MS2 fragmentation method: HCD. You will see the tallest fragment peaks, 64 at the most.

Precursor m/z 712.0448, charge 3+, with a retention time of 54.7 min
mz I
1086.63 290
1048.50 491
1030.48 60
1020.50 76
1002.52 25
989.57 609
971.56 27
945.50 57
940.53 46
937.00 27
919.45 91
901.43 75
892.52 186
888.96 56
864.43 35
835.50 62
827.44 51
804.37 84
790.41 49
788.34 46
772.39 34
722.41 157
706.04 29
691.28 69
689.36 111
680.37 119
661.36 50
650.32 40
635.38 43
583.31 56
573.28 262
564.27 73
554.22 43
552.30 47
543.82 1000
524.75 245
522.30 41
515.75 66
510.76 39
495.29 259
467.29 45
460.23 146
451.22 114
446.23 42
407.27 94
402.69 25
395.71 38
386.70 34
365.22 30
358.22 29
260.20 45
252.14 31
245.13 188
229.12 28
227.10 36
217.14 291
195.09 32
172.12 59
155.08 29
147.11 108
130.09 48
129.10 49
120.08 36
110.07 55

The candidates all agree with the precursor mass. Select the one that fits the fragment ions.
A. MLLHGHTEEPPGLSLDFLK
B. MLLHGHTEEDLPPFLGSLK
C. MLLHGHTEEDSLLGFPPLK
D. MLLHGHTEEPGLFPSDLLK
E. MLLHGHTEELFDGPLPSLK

Option A. Compare the matched b and y ions: 27 for A, 16 for B, 16 for C, 19 for D and 16 for E.

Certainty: 0.99
Fragment annotation: y_1 147.11, y_2 260.20, y_3 407.27, y_4 522.30, y_5 635.38, y_6 722.41, y_7 835.50, y_8 892.52, y_9 989.57, y_9 2+ 495.29, y_10 1086.63, y_10 2+ 543.82, y_16 2+ 888.96, y_17 2+ 945.50, b_2 245.13, b_3 358.22, b_5 552.30, b_6 689.36, b_7 790.41, b_7 2+ 395.71, b_8 919.45, b_8 2+ 460.23, b_9 1048.50, b_9 2+ 524.75, b_10 2+ 573.28, b_12 2+ 650.32, b_16 2+ 864.43, y_1-H2O 129.10, y_1-NH3 130.09, y_9-H2O 971.56, b_7-H2O 2+ 386.70, b_8-H2O 901.43, b_8-H2O 2+ 451.22, b_9-H2O 1030.48, b_9-H2O 2+ 515.75, b_10-H2O 2+ 564.27, a_2 217.14, a_6 661.36, a_9 1020.50, precursor-H2O 3+ 706.04, internal-PG 155.08, internal-HG 195.09, internal-EP 227.10, internal-LD 229.12, internal-PPG 252.14, internal-PPGL 365.22, internal-PGLSLD 583.31, Imm-H 110.07, Imm-F 120.08